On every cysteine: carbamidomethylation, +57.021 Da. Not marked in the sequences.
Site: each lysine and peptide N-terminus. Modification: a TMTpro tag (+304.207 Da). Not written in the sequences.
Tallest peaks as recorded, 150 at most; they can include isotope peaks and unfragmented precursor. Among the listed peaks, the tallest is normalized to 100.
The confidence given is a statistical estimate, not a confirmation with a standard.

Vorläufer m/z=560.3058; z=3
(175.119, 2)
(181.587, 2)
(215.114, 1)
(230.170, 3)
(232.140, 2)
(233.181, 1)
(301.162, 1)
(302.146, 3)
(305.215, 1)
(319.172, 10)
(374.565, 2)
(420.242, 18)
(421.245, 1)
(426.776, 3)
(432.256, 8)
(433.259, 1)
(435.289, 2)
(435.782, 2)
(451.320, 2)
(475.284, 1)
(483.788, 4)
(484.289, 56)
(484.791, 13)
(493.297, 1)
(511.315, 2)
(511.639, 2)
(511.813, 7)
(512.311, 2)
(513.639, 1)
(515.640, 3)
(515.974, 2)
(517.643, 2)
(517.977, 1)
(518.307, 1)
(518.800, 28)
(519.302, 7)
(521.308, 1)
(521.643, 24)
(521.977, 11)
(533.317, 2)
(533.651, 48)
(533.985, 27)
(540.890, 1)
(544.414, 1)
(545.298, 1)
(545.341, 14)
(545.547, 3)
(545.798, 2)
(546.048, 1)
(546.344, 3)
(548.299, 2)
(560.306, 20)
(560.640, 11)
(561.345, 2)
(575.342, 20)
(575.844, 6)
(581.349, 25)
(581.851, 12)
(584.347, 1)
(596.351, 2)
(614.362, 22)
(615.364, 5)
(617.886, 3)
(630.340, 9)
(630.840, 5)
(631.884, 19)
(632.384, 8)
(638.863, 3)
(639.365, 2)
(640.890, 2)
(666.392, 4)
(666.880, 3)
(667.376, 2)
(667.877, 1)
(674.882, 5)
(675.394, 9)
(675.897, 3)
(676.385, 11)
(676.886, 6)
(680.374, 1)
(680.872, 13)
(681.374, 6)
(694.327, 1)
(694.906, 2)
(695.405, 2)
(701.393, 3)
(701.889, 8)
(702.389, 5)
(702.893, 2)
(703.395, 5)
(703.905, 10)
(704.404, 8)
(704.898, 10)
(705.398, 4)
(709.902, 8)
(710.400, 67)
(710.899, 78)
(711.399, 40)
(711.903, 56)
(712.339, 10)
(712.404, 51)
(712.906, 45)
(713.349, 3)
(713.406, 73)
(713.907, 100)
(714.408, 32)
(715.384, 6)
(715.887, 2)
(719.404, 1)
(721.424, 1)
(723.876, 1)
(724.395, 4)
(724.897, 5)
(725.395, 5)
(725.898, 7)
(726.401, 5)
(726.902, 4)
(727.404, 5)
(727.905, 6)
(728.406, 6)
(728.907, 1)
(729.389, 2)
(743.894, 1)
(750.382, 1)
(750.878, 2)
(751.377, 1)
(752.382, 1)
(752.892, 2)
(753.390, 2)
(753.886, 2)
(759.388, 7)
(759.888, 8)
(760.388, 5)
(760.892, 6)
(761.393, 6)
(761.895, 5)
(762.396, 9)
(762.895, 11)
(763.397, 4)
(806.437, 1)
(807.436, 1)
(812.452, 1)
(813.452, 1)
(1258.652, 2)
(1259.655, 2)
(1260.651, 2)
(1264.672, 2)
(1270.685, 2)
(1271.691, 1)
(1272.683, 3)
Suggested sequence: DKDS(ph)IISGR, probability 99%
Modified residues: phosphorylation on S4 | Precursor error: +0.5 ppm | Share of listed intensity explained: 32% | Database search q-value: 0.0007 | Source protein: Uncharacterized protein (PF3D7_1435600, Q8ILA8) | Organism: Plasmodium falciparum | Neutral mass: 1677.896 Da
Peak annotations: y1+ 175.119, y2+ 232.140, y3+ 319.172, y4+ 432.256, y5+ 545.341, y6+ 712.339, y8++ 630.340, b1+ 420.242, b2++ 426.776, b3++ 484.289, b6++ 680.872, b7++ 724.395, b8++ 752.892, y2-NH3+ 215.114, y3-H2O+ 301.162, y3-NH3+ 302.146, y6-H3PO4+ 614.362, y6-H2O+ 694.327, y7-H3PO4+ 729.389, y8-H3PO4++ 581.349, b3-H2O++ 475.284, b4-H3PO4++ 518.800, b5-H3PO4++ 575.342, b6-H3PO4++ 631.884, b7-H3PO4++ 675.394, b7-H2O++ 715.384, b8-H3PO4++ 703.905, b8-H2O++ 743.894, p+++ 560.306, whole tag 305.215, b1+ isotope 421.245, y4+ isotope 433.259, b3++ isotope 484.791, b4-H3PO4++ isotope 519.302, p+++ isotope 560.640, b5-H3PO4++ isotope 575.844, y8-H3PO4++ isotope 581.851, y6-H3PO4+ isotope 615.364, y8++ isotope 630.840, b6-H3PO4++ isotope 632.384, b7-H3PO4++ isotope 675.897, b6++ isotope 681.374, b8-H3PO4++ isotope 704.404, y6+ isotope 713.349, b7-H2O++ isotope 715.887, b7++ isotope 724.897, b7++ 2nd isotope 725.395, b7++ 3rd isotope 725.898, b8++ isotope 753.390, b8++ 2nd isotope 753.886

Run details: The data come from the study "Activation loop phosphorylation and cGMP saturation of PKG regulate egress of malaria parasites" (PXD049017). The sample was obtained from Plasmodium falciparum 3D7. Proteins were cut into peptides with trypsin. Instrument = Orbitrap Eclipse; fragmentation = CID.